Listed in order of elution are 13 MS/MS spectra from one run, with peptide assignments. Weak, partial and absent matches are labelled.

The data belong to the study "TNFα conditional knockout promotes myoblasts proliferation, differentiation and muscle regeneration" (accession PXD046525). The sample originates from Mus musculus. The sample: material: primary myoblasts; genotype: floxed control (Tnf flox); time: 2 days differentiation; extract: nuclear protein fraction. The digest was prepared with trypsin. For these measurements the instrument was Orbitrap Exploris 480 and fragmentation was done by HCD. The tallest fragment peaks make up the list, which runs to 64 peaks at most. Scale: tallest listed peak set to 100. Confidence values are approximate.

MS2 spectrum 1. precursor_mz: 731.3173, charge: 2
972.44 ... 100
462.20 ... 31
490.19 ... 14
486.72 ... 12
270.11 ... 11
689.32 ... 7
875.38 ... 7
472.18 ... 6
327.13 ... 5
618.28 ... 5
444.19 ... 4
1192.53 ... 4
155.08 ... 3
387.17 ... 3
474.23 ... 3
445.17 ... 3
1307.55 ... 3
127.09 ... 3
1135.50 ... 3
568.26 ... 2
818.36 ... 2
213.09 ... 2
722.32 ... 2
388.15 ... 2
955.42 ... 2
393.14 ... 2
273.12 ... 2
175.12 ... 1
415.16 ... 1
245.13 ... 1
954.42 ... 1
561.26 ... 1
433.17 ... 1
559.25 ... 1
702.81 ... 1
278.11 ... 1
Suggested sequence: GPDGYPGEAGSP[Oxidation]GER (leaning)
Ion assignments: 127.09 = a2, 155.08 = b2, 175.12 = y1, 213.09 = internal-PD, 270.11 = b3, 327.13 = b4, 433.17 = internal-PDGY, 462.20 = a5, 472.18 = b5-18, 474.23 = y4, 486.72 = y10^2, 490.19 = b5, 559.25 = y11-18^2, 561.26 = y5, 568.26 = y11^2, 618.28 = y6, 689.32 = y7, 702.81 = y14^2, 722.32 = p-18^2, 818.36 = y8, 875.38 = y9, 954.42 = y10-18, 972.44 = y10, 1135.50 = y11, 1192.53 = y12, 1307.55 = y13

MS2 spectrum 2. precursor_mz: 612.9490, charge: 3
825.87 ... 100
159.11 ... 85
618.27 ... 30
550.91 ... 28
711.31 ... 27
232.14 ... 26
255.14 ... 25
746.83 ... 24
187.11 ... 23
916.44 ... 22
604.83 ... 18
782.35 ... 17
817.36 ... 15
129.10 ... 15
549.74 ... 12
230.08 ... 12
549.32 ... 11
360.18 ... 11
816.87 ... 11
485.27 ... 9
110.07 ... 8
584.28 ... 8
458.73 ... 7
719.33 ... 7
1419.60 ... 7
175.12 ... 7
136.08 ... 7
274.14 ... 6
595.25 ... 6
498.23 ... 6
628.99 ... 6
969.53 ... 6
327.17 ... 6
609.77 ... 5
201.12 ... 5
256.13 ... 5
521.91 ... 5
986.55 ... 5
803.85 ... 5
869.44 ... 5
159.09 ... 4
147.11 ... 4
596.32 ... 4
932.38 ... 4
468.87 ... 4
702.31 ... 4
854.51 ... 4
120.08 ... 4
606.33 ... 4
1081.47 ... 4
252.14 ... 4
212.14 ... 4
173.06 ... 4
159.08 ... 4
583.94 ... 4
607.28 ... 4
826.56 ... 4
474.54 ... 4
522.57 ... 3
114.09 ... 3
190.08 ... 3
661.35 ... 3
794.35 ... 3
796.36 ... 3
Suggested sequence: SVSAAWHTYDTDRDGR (confident)
PTMs: none
Molecular formula: C77H113N25O28
Ion assignments: 110.07 = imm(H), 136.08 = imm(Y), 159.08 = internal-SA, 159.09 = imm(W), 159.11 = a2, 173.06 = internal-DG, 175.12 = y1, 187.11 = b2, 232.14 = y2, 252.14 = y4^2, 256.13 = b3-18, 274.14 = b3, 327.17 = b4-18, 360.18 = y6^2, 521.91 = y13^3, 549.74 = y9^2, 550.91 = y14^3, 583.94 = y15^3, 607.28 = p-17^3, 618.27 = y10^2, 711.31 = y11^2, 746.83 = y12^2, 782.35 = y13^2, 816.87 = y14-18^2, 817.36 = y14-17^2, 825.87 = y14^2

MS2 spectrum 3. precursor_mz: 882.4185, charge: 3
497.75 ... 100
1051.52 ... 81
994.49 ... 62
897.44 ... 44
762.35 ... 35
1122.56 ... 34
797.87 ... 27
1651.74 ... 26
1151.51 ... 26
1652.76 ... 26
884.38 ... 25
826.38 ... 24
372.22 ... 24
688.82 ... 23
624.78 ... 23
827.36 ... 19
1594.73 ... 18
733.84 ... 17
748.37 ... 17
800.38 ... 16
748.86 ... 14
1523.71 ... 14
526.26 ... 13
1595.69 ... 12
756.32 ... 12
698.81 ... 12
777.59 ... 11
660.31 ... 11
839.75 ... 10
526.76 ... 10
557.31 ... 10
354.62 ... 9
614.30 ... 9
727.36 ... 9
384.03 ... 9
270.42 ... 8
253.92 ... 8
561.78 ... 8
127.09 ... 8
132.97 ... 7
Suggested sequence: GAP[Oxidation]GDRGEAGPP[Oxidation]GPAGFAGPPGADGQPGAK (doubtful)
Ion assignments: 372.22 = y4, 497.75 = y11^2, 526.26 = y12^2, 557.31 = y6, 561.78 = y13^2, 624.78 = b14^2, 660.31 = b15^2, 688.82 = b16^2, 756.32 = b8, 762.35 = b17^2, 797.87 = b18^2, 800.38 = y9, 826.38 = b19^2, 827.36 = b9, 884.38 = b10, 897.44 = y10, 994.49 = y11, 1051.52 = y12, 1122.56 = y13, 1151.51 = b13, 1523.71 = b17, 1594.73 = b18, 1651.74 = b19

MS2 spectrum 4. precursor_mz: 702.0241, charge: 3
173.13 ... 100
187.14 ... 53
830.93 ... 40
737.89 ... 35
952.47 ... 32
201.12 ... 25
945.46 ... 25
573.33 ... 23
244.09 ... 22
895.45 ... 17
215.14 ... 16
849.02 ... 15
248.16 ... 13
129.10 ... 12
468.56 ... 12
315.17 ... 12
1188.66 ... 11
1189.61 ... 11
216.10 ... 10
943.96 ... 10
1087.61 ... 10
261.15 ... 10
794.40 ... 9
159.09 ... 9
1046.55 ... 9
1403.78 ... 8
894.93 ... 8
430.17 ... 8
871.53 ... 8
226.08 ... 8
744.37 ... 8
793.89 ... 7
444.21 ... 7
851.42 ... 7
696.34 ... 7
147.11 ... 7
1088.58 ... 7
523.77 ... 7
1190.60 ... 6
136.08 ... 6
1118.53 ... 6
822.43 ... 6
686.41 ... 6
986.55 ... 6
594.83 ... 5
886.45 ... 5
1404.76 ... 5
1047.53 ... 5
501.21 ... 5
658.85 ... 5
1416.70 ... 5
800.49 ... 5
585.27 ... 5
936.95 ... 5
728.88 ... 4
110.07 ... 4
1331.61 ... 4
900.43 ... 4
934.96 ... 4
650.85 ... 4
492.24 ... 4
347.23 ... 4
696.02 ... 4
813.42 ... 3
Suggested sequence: SINEWASQTTDGKLPEVTK (confident)
PTMs: none
Molecular formula: C91H146N24O33
Ion assignments: 129.10 = y1-18, 147.11 = y1, 159.09 = imm(W), 173.13 = a2, 201.12 = b2, 216.10 = internal-SQ, 226.08 = internal-NE-18, 244.09 = internal-NE, 248.16 = y2, 315.17 = b3, 347.23 = y3, 430.17 = internal-NEW, 444.21 = b4, 501.21 = internal-NEWA, 573.33 = y5, 594.83 = y11^2, 658.85 = y12^2, 686.41 = y6, 696.02 = p-18^3, 696.34 = p-17^3, 728.88 = y14-18^2, 737.89 = y14^2, 822.43 = y15-17^2, 830.93 = y15^2, 871.53 = y8, 886.45 = y16-18^2, 895.45 = y16^2, 943.96 = y17-17^2, 952.47 = y17^2, 986.55 = y9, 1087.61 = y10, 1188.66 = y11

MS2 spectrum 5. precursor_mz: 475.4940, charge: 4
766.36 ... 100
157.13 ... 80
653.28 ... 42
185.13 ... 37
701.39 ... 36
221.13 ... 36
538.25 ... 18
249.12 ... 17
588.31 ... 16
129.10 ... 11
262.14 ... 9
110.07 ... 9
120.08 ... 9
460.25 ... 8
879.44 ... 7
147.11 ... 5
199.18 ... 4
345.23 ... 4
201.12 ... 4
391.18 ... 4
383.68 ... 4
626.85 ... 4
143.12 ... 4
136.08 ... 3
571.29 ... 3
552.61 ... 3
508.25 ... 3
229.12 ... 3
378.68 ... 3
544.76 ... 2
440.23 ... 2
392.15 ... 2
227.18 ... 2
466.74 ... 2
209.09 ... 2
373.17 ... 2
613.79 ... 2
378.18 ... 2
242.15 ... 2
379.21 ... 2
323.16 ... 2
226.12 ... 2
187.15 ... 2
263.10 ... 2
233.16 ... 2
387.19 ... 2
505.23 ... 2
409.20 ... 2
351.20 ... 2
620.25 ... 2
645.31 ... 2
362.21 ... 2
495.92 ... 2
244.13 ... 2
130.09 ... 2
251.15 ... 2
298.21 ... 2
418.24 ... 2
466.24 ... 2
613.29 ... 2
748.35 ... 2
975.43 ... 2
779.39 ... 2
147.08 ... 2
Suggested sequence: DKGIFLHLSN[Deamidated]QHEFGR (fairly confident)
PTMs: deamidation on N10
Molecular formula: C85H127N25O25
Ion assignments: 110.07 = imm(H), 120.08 = imm(F), 226.12 = b2-18, 244.13 = b2, 323.16 = y5^2, 378.18 = y6-18^2, 378.68 = y6-17^2, 379.21 = y3, 387.19 = y6^2, 409.20 = y10^3, 495.92 = y12^3, 508.25 = y4, 544.76 = y9^2, 552.61 = y14^3, 613.29 = y10^2, 613.79 = y10^2+i, 645.31 = y5, 975.43 = y8

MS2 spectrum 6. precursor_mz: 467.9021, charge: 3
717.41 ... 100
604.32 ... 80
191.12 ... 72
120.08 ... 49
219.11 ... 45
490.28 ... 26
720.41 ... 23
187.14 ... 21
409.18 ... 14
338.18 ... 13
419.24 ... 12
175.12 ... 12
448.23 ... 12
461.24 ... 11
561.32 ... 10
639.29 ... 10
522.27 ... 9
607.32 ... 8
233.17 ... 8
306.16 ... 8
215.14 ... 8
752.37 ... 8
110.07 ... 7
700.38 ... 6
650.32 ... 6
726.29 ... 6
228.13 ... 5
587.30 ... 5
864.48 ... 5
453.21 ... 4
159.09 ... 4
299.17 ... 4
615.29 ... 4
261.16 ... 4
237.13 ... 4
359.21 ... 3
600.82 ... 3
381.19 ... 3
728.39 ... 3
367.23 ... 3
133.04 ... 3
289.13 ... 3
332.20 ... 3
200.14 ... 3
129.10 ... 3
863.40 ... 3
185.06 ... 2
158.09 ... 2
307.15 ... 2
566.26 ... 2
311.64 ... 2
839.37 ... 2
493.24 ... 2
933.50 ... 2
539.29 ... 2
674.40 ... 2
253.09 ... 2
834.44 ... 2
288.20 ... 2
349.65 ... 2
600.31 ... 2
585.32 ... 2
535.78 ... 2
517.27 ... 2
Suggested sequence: DDVHVC[Carbamidomethyl]ILC[Carbamidomethyl]LR with an M+2 precursor (fairly confident)
PTMs: carbamidomethylation on C6 and carbamidomethylation on C9
Molecular formula: C58H98N18O18S2
Ion assignments: 110.07 = imm(H), 133.04 = imm(C(cam)), 158.09 = y1-17, 175.12 = y1, 288.20 = y2, 448.23 = y3, 535.78 = y8^2, 561.32 = y4, 566.26 = b5, 585.32 = y9^2, 674.40 = y5, 726.29 = b6, 834.44 = y6, 839.37 = b7, 933.50 = y7

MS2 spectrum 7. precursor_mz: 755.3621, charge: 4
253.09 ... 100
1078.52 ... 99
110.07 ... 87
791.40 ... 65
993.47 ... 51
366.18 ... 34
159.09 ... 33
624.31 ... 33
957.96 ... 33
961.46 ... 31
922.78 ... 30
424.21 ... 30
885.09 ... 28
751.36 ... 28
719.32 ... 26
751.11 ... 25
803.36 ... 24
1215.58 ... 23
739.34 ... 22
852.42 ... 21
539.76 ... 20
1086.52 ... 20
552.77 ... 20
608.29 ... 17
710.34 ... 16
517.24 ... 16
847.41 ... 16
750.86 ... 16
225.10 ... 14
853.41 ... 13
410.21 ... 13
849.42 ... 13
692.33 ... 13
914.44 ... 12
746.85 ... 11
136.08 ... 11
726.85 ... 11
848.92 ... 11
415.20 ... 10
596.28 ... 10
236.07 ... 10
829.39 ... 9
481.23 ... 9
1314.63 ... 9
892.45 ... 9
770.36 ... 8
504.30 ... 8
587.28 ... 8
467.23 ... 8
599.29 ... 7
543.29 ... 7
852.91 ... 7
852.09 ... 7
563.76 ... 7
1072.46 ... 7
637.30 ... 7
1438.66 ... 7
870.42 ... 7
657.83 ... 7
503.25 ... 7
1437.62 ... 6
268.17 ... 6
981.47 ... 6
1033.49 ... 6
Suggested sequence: DHLTAATHWASMDPAVVHPELN[Deamidated]GAAYSR (confident)
PTMs: deamidation on N22
Molecular formula: C132H196N38O42S
Ion assignments: 110.07 = imm(H), 136.08 = imm(Y), 159.09 = imm(W), 225.10 = a2, 253.09 = b2, 268.17 = internal-PAV, 366.18 = b3, 415.20 = b8-18^2, 424.21 = b8^2, 467.23 = b4, 517.24 = b9^2, 539.76 = y10^2, 552.77 = b10^2, 587.28 = b11-18^2, 596.28 = b11^2, 599.29 = y11-18^2, 608.29 = y11^2, 624.31 = y6, 657.83 = y12^2, 692.33 = b7-18, 710.34 = b7, 719.32 = b13^2, 739.34 = y7, 750.86 = p-18^4, 751.11 = p-17^4, 751.36 = p-17^4+i, 770.36 = y21^3, 791.40 = y15^2, 803.36 = b15^2, 829.39 = b8-18, 847.41 = b8, 848.92 = y16^2, 849.42 = y16^2+i, 852.42 = y8, 885.09 = y25^3, 914.44 = y17^2, 922.78 = y26^3, 957.96 = y18^2, 981.47 = y9, 993.47 = y19^2, 1033.49 = b9, 1078.52 = y10, 1086.52 = y20^2, 1215.58 = y11, 1314.63 = y12, 1437.62 = b13

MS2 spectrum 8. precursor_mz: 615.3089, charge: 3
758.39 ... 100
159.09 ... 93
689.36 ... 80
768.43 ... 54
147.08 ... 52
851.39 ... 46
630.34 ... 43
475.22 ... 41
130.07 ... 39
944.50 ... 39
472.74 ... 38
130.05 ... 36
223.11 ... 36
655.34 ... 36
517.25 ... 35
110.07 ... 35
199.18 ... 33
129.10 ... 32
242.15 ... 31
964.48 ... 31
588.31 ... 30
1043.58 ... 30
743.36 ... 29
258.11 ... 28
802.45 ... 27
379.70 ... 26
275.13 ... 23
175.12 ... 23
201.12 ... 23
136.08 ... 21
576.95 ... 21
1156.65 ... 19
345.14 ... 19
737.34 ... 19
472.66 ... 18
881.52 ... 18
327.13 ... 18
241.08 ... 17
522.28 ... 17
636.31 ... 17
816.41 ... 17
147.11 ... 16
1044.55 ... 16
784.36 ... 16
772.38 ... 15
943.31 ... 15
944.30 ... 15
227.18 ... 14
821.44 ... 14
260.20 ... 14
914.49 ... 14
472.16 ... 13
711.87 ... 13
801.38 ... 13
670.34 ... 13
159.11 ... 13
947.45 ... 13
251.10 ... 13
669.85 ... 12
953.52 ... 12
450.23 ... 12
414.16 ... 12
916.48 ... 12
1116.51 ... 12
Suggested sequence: HHEILQWVLQT[Dehydrated]DSQQ (tentative); alternatively HHEILQWVLQTDS[Dehydrated]QQ (doubtful); alternatively HHEILQWVLQTD[Dehydrated]SQQ (doubtful)
The site of the modification is ambiguous.
Ion assignments under the best match: 110.07 = imm(H), 130.05 = y1-17, 147.08 = y1, 159.09 = imm(W), 258.11 = y2-17, 275.13 = b2, 327.13 = internal-QT[Dehydrated]D, 345.14 = y3-17, 379.70 = b6^2, 414.16 = internal-QT[Dehydrated]DS, 472.74 = b7^2, 517.25 = b4, 522.28 = b8^2, 630.34 = b5, 758.39 = b6, 784.36 = y7-17, 801.38 = y7, 1156.65 = b9

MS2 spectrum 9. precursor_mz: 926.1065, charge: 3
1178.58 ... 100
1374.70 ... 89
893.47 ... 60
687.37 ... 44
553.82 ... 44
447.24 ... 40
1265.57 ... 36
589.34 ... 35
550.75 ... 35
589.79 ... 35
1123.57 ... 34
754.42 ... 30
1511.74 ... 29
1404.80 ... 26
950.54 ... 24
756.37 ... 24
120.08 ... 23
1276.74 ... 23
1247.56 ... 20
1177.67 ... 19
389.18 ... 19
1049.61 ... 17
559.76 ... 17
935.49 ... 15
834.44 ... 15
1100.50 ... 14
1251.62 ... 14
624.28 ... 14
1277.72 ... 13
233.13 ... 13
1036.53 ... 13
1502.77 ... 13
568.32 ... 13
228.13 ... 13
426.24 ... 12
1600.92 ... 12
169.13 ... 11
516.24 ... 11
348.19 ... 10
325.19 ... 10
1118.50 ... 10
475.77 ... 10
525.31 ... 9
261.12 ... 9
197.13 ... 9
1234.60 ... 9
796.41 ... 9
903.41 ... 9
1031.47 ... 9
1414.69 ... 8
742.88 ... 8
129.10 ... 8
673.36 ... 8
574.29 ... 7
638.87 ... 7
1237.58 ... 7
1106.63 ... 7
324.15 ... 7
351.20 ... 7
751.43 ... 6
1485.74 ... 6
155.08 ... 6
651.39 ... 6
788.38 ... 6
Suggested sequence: HWHIVDDQSFPYQSTTFPELSNK (confident)
PTMs: none
Molecular formula: C127H178N32O39
Ion assignments: 120.08 = imm(F), 129.10 = y1-18, 324.15 = b2, 348.19 = y3, 389.18 = internal-PYQ, 516.24 = b8^2, 550.75 = b9-18^2, 559.76 = b9^2, 574.29 = b4, 624.28 = b10-18^2, 673.36 = b5, 687.37 = y6, 756.37 = y13^2, 788.38 = b6, 834.44 = y7, 903.41 = b7, 935.49 = y8, 1031.47 = b8, 1036.53 = y9, 1100.50 = b9-18, 1118.50 = b9, 1123.57 = y10, 1234.60 = y11-17, 1237.58 = a10, 1247.56 = b10-18, 1251.62 = y11, 1265.57 = b10, 1414.69 = y12, 1511.74 = y13

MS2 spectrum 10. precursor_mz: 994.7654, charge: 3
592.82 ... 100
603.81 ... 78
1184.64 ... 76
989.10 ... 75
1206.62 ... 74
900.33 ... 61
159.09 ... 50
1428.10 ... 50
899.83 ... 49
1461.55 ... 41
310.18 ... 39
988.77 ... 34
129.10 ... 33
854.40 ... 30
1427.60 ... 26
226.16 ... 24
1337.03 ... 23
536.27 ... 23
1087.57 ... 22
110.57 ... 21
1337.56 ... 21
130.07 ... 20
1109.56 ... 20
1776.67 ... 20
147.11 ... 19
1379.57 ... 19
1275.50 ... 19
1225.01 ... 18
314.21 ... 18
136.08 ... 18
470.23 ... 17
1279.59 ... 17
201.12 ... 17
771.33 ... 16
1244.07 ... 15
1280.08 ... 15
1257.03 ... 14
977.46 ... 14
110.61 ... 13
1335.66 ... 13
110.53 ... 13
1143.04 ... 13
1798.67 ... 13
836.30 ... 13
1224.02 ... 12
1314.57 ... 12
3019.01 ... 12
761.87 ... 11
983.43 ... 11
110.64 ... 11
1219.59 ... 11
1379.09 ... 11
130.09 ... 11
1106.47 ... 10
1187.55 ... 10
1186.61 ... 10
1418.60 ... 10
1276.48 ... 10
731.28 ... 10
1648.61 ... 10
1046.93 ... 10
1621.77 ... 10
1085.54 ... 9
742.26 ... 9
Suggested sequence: KPEDWDEEMDGEWEPPVIQNPEYK and a sodium ion in place of a proton (+21.982 Da), position not fixed by the fragments (fairly confident)
Ion assignments: 129.10 = y1-18, 130.09 = y1-17, 136.08 = imm(Y), 147.11 = y1, 159.09 = imm(W), 226.16 = b2, 310.18 = y2, 470.23 = b4, 536.27 = y4, 592.82 = y10^2, 731.28 = b12^2, 771.33 = b6, 854.40 = y14^2, 899.83 = b14^2, 900.33 = b14^2+i, 988.77 = p-18^3, 989.10 = p-17^3, 1087.57 = y9, 1106.47 = y18^2, 1184.64 = y10, 1224.02 = b20^2, 1257.03 = y20^2, 1275.50 = b10, 1335.66 = y11, 1379.09 = y22^2, 1418.60 = b23^2, 1427.60 = y23^2, 1428.10 = y23^2+i, 1461.55 = b12, 1798.67 = b14

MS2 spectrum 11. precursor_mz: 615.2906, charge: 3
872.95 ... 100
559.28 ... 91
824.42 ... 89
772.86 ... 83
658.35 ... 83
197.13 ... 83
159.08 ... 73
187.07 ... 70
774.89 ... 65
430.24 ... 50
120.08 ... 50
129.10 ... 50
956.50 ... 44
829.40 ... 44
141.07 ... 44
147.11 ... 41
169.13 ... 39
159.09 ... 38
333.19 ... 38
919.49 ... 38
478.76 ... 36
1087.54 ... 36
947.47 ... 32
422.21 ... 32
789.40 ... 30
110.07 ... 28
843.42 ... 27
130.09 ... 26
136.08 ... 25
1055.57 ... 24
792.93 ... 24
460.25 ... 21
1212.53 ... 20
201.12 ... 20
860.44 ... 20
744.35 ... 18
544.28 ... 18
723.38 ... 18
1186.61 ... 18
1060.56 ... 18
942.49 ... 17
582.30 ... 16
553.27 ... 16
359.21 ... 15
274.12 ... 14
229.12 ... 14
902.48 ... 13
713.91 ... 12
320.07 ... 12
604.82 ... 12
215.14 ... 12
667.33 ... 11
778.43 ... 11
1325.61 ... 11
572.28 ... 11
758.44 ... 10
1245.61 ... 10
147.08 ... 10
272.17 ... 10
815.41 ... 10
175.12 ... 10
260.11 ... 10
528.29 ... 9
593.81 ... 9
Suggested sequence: GEP[Oxidation]GEP[Oxidation]GQITGGGGPGFP[Oxidation]GK (doubtful); alternatively GEP[Oxidation]GEP[Oxidation]GQITGGGGP[Oxidation]GFPGK (doubtful)
The site of the modification is ambiguous.
Ion assignments under the best match: 120.08 = imm(F), 129.10 = y1-18, 130.09 = y1-17, 147.11 = y1, 159.08 = a2, 159.09 = y3^2, 187.07 = b2, 553.27 = y18^3, 744.35 = y16^2, 772.86 = y17^2, 789.40 = y9, 829.40 = y18^2, 947.47 = y11, 1060.56 = y12, 1245.61 = y14

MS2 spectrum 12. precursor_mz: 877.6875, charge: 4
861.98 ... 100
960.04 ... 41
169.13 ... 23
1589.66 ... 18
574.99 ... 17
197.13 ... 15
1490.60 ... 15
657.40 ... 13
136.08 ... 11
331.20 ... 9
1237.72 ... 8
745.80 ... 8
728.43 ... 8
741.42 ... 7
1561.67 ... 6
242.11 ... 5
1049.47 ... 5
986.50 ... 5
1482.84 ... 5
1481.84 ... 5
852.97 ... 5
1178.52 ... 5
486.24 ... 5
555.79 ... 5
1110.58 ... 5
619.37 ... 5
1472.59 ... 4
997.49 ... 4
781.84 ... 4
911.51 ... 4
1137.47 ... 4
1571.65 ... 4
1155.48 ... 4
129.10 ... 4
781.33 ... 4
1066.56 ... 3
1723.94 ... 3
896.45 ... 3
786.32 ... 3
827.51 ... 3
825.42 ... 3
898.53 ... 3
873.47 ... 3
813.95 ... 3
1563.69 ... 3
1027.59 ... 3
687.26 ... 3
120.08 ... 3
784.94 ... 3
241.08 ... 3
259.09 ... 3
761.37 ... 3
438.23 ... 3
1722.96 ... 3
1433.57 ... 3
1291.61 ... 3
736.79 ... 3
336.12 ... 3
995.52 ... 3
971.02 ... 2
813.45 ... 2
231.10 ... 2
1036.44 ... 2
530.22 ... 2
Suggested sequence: EEGPYEVEVTYDGVPVPGSPFPLEAVAPTKPSK with a sodium ion in place of a proton (+21.982 Da) (unlocalised) (fairly confident)
Ion assignments: 120.08 = imm(F), 129.10 = y1-18, 136.08 = imm(Y), 169.13 = internal-VP-28, 197.13 = internal-VP, 231.10 = a2, 241.08 = b2-18, 242.11 = internal-PGS, 259.09 = b2, 331.20 = y3, 336.12 = internal-YDG, 438.23 = internal-PVPGS, 486.24 = internal-PGSPF, 574.99 = y17^3, 619.37 = y12^2, 657.40 = y6, 728.43 = y7, 741.42 = y14^2, 784.94 = y15^2, 813.45 = y16^2, 813.95 = y16^2+i, 827.51 = y8, 852.97 = y17-18^2, 861.98 = y17^2, 898.53 = y9, 911.51 = y18^2, 960.04 = y19^2, 1027.59 = y10, 1036.44 = b9-18, 1137.47 = b10-18, 1155.48 = b10, 1237.72 = y12, 1433.57 = b12, 1472.59 = b13-18, 1481.84 = y14, 1482.84 = y14+i, 1490.60 = b13, 1561.67 = a14, 1571.65 = b14-18, 1589.66 = b14, 1722.96 = y17

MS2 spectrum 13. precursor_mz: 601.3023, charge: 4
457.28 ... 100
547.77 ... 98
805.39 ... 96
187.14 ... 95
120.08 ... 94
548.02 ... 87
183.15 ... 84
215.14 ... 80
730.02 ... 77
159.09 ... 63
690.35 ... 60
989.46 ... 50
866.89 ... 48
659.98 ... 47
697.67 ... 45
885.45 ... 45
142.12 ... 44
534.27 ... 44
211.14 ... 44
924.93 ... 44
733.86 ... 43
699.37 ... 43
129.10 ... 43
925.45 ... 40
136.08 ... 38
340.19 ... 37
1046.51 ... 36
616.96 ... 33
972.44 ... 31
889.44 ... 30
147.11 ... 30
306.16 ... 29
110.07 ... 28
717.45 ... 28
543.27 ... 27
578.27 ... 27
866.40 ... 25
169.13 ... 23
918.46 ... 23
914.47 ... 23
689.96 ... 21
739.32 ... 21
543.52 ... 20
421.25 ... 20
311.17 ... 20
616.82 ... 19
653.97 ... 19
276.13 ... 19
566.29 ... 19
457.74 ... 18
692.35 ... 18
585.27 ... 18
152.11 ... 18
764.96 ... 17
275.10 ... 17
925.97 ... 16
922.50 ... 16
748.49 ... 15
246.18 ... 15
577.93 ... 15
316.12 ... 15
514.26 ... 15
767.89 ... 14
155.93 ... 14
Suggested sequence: LTPLEACAHSFFDELRDPNVK (confident)
PTMs: none
Molecular formula: C107H164N28O33S
Ion assignments: 110.07 = imm(H), 120.08 = imm(F), 129.10 = y1-18, 147.11 = y1, 187.14 = a2, 215.14 = b2, 246.18 = y2, 311.17 = internal-PNV, 340.19 = internal-PLE, 421.25 = y7^2, 457.28 = y4, 534.27 = y9-18^2, 547.77 = y19^4, 548.02 = y19^4+i, 585.27 = internal-PLEACA, 616.82 = y10^2, 616.96 = y16^3, 659.98 = y17^3, 690.35 = y11^2, 697.67 = y18^3, 730.02 = y19^3, 733.86 = y12^2, 918.46 = b9-18, 924.93 = y16^2, 989.46 = y17^2